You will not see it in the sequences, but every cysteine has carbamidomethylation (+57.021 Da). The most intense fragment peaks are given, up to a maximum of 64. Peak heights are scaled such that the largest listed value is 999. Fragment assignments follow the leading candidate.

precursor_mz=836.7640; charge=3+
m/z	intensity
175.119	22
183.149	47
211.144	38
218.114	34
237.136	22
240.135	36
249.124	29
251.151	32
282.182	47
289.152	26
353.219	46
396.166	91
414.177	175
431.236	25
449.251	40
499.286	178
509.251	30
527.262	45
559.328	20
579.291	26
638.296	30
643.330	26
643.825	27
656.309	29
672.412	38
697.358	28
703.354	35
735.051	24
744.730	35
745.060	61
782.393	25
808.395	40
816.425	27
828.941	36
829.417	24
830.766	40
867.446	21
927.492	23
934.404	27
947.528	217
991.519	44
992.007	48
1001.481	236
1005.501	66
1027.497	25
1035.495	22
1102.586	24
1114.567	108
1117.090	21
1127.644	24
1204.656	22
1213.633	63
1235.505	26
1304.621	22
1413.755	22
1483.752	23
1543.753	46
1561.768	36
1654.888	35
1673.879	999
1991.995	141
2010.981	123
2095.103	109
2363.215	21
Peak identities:
  218.11 y2
  249.12 a2
  282.18 PIA internal
  289.15 y3
  353.22 PIAA internal
  396.17 b3-H2O
  414.18 b3
  449.25 PTLH internal
  499.29 y5
  509.25 b4-H2O
  527.26 b4
  579.29 b9-H2O(2+)
  638.30 b5-H2O
  656.31 b5
  744.73 y19(3+)
  745.06 y19(3+) isotope
  830.77 precursor-H2O(3+)
  934.40 b7
  947.53 y9
  991.52 y17(2+)
  1005.50 b16(2+)
  1204.66 y11
  1304.62 b10
  1543.75 b12-H2O
  1561.77 b12
  1992.00 b16-H2O
  2095.10 y18
Call: EFHLEYDKLEEKPTLHPIAAQ 0.90
Formula: C115H174N28O35 | Theoretical neutral mass: 2507.2696 Da | Precursor error: +0.2 ppm | Bonds covered: 10 of 20 | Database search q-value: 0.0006 | Protein: CCR4-NOT transcription complex subunit 2 (NEMVEDRAFT_v1g229512, A7S6D9) | Position in protein: 222-242 | Taxon: Nematostella vectensis | Neutral mass: 2507.270 Da | Residues whose order the peaks leave open: E1-F2, Y6-D7, K8-E10, E11-K12, P13-H16, P17-I18, A20-Q21

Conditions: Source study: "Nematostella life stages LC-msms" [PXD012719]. Species of origin: Nematostella vectensis. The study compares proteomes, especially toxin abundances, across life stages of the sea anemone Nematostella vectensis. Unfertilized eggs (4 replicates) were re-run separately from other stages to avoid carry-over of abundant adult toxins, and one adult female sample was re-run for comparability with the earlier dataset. Proteolytic enzyme: trypsin. Instrument | Q Exactive. Fragment m/z values are singly charged equivalents where a charge could be assigned, and as recorded otherwise.